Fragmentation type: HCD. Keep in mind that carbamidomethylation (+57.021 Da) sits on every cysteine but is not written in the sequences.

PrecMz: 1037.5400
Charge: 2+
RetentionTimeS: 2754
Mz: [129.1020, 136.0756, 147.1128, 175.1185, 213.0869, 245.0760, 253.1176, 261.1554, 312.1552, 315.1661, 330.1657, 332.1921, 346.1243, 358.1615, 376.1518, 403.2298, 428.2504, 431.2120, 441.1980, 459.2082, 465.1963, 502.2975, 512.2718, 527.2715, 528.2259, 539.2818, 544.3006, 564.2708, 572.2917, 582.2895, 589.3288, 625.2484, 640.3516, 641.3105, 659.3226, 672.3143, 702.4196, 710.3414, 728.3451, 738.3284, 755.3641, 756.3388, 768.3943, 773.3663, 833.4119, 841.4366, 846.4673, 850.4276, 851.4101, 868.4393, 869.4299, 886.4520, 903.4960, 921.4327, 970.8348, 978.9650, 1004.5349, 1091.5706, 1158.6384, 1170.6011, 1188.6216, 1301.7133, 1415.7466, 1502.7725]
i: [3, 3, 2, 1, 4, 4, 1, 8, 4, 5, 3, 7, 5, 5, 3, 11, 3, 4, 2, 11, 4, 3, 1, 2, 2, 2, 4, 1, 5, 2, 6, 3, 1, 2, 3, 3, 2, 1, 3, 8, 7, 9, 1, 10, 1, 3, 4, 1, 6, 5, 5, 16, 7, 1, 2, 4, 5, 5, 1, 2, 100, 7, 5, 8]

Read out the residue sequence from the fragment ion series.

The precursor appears at m/z 1037.5400 with charge 2+; its neutral mass is 2073.065 Da.

y series, read from the C-terminus, starting from water plus a proton (19.018):
y1 147.1128: +128.0950 = K
y? 261.1554: +114.0426 = perhaps N, or G + G
y? 332.1921: +71.0367 = A
y? 403.2298: +71.0377 = A
y? 502.2975: +99.0677 = V
y? 589.3288: +87.0313 = S
y? 702.4196: +113.0908 = L/I
y? 846.4673: +144.0477 = a gap (could be G + S, in either order)
y? 903.4960: +57.0287 = G
y? 1004.5349: +101.0389 = T
y? 1091.5706: +87.0357 = S
y? 1188.6216: +97.0510 = P
y? 1301.7133: +113.0917 = L/I
y? 1415.7466: +114.0333 = N
y? 1502.7725: +87.0259 = S
The gap from the last y ion to the whole peptide (MH+) is 571.30, which corresponds to a stretch of undetermined residues

We read the b series from the N-terminus, starting from a proton (1.007):
b? 330.1657: +329.1584 = a stretch of undetermined residues
b? 459.2082: +129.0425 = E
b? 572.2917: +113.0835 = L/I
b? 659.3226: +87.0309 = S
b? 773.3663: +114.0437 = N
b? 886.4520: +113.0857 = L/I

That gives <329.1584>ELSNLPSTG<144.0477>LSVAA<114.0426>K; these steps do not settle the rest. Read L as L or I.

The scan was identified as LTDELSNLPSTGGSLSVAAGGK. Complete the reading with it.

329.1584: LTD, 329.159 by calculation
144.0477: GS, 144.053 by calculation
114.0426: GG, 114.043 by calculation
Whole peptide: calculated 2073.059 Da, measured 2073.065.

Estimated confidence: 0.99
Matched peaks:
  129.1020 y1-H2O
  147.1128 y1
  245.0760 int. DE
  261.1554 y3
  312.1552 b3-H2O
  315.1661 y4-NH3
  330.1657 b3
  332.1921 y4
  346.1243 int. TDE
  358.1615 int. DEL
  403.2298 y5
  428.2504 int. LSNL
  431.2120 a4
  441.1980 b4-H2O
  459.2082 b4
  502.2975 y6
  544.3006 a5
  572.2917 b5
  589.3288 y7
  641.3105 b6-H2O
  659.3226 b6
  702.4196 y8
  756.3388 b7-NH3
  773.3663 b7
  846.4673 y10
  868.4393 b8-H2O
  869.4299 b8-NH3
  886.4520 b8
  903.4960 y11
  1004.5349 y12
  1091.5706 y13
  1170.6011 y14-H2O
  1188.6216 y14
  1301.7133 y15
  1415.7466 y16
  1502.7725 y17